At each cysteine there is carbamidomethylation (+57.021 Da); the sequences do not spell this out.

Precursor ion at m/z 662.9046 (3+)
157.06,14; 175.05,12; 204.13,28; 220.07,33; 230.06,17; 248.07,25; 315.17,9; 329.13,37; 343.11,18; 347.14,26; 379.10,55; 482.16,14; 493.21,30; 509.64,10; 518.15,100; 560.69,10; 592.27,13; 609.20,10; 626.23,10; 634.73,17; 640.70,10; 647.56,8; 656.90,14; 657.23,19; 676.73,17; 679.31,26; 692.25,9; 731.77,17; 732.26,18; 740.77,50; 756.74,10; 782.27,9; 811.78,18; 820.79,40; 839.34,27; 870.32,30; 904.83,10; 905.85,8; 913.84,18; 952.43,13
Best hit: CSVCPDYDLCSVCEGK + a calcium ion in place of two protons (+37.947 Da) (site open) - 90%
Protein: Sequestosome-1 (SQSTM1, Q13501)
Species: Homo sapiens
Neutral mass: 1985.692 Da
Peak assignments: [(204.13, "y2"), (493.21, "y4"), (592.27, "y5"), (679.31, "y6"), (839.34, "y7"), (952.43, "y8"), (692.25, "y11++"), (740.77, "y12++"), (820.79, "y13++"), (870.32, "y14++"), (913.84, "y15++"), (248.07, "b2"), (347.14, "b3"), (315.17, "y3-H2O"), (731.77, "y12-H2O++"), (732.26, "y12-NH3++"), (811.78, "y13-H2O++"), (904.83, "y15-H2O++"), (230.06, "b2-H2O"), (329.13, "b3-H2O"), (220.07, "a2"), (656.90, "precursor-H2O+++"), (657.23, "precursor-NH3+++")]

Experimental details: The sample material stems from Homo sapiens. Experimental condition: material: cell line lysate, R-catcher-enriched proteins; treatment: R-catcher pull-down (N-terminal arginylation binder); extract: whole-protein tryptic digest, high-pH RPLC fractionated; fraction: high-pH fraction 04. The digest was prepared with trypsin. Fragment spectra were generated by HCD and measured on Q Exactive.